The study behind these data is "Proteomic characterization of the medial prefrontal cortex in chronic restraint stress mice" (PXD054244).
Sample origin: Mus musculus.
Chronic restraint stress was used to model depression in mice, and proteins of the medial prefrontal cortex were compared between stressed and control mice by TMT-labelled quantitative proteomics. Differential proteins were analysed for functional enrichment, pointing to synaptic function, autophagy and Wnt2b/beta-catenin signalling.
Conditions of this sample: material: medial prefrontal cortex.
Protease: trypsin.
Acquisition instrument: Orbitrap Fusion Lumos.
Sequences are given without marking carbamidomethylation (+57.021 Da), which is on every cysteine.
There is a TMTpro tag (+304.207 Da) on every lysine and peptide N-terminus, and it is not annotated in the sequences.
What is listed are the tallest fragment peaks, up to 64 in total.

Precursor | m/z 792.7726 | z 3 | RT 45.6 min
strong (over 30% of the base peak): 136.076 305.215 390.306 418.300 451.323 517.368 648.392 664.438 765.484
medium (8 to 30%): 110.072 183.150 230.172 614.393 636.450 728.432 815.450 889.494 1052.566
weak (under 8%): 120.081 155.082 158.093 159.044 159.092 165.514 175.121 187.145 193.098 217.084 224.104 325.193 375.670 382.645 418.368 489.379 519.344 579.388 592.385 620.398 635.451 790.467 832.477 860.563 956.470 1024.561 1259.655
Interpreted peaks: 136.08 = immonium Y; 155.08 = int(GP); 217.08 = int(TD); 305.22 = tag ion; 390.31 = a1; 418.30 = b1; 451.32 = y1; 519.34 = b2; 614.39 = y2; 620.40 = a3; 648.39 = b3; 728.43 = y3; 832.48 = b5; 889.49 = b6; 1024.56 = a7; 1052.57 = b7
Likeliest peptide: LTEPSGYLTDGPINYK
Match probability: 0.99
Calculated monoisotopic mass: 2375.2870 Da
Cleavages seen: 9 of 15
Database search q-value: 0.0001
Protein's organism: Mus musculus
Neutral mass: 2375.296 Da
Order taken from the database: P4-S5, L8-I13